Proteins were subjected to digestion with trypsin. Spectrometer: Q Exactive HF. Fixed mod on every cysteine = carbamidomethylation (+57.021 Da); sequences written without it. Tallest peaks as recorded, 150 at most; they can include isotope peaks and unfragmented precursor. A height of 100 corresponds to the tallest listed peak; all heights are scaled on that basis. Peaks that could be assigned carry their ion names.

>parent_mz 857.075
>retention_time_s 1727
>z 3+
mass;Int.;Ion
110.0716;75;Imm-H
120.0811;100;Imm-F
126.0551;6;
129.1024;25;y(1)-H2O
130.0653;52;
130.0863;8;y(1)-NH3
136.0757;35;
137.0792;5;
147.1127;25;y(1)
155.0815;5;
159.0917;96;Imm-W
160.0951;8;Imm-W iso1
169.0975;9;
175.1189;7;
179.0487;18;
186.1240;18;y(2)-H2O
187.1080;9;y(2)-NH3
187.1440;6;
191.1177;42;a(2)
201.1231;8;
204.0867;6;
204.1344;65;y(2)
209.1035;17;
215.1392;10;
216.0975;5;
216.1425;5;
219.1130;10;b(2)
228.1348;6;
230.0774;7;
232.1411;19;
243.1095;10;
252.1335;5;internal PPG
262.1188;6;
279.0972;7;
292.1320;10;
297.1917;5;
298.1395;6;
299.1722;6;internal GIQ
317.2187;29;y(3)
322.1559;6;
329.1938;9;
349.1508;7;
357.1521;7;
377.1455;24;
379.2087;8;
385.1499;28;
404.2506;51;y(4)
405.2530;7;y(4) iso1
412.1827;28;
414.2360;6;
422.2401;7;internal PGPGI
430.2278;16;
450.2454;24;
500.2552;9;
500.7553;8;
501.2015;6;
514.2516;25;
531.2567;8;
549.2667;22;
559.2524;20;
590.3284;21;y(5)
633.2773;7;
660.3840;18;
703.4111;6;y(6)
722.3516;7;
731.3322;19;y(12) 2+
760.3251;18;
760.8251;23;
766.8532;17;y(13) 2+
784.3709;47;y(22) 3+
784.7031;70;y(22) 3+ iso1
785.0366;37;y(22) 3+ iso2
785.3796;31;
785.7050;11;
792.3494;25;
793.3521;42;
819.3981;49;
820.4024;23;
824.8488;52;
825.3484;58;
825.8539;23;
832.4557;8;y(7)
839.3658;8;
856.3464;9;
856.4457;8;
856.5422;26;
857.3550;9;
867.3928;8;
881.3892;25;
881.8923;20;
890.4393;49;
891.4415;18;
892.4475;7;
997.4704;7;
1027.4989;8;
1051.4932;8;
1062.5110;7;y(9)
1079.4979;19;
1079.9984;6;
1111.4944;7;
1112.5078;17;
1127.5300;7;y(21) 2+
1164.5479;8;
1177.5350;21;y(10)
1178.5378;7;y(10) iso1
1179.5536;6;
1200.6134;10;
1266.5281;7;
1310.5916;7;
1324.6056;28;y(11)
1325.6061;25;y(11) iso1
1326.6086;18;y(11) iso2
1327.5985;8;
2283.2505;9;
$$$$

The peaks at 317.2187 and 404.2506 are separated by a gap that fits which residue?
Gap: 87.0319 | Match: serine (S) | Residue mass: 87.0320

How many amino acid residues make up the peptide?
24 residues in total.

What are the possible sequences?
AFPPGPGIQGDAHFDDDELWSLGK
Certainty: 0.99